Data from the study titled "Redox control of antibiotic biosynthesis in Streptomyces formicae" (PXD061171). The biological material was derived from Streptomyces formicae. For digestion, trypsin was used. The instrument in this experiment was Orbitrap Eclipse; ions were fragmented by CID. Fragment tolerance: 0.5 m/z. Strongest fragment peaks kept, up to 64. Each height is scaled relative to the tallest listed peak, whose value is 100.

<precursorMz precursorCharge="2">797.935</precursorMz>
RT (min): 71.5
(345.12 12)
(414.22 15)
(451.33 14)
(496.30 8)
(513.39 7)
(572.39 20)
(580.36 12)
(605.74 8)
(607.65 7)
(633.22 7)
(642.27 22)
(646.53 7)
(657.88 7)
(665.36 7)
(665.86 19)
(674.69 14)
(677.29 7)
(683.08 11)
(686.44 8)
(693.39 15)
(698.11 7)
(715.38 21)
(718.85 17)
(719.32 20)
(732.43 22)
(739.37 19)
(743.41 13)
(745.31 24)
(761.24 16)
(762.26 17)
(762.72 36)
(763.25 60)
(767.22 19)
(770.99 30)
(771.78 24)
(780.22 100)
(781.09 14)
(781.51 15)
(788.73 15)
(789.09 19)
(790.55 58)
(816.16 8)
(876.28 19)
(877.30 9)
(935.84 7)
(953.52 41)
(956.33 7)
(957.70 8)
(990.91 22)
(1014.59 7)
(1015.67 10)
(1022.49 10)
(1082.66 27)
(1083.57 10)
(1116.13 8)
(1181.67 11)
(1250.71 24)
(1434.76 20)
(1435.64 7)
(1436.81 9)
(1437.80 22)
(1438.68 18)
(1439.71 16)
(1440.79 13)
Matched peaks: [(345.12, "y3"), (633.22, "b4-18"), (686.44, "y6"), (762.26, "b5-18"), (780.22, "b5"), (781.09, "b5 M+1"), (789.09, "p-18^2"), (1022.49, "b7"), (1250.71, "b9")]
Suggested sequence: [TMTpro]-SASTEELIDAVR (very likely)
Modified residues: a TMTpro tag on the N-terminus
Share of listed intensity explained: 19%
Neutral mass: 1593.855 Da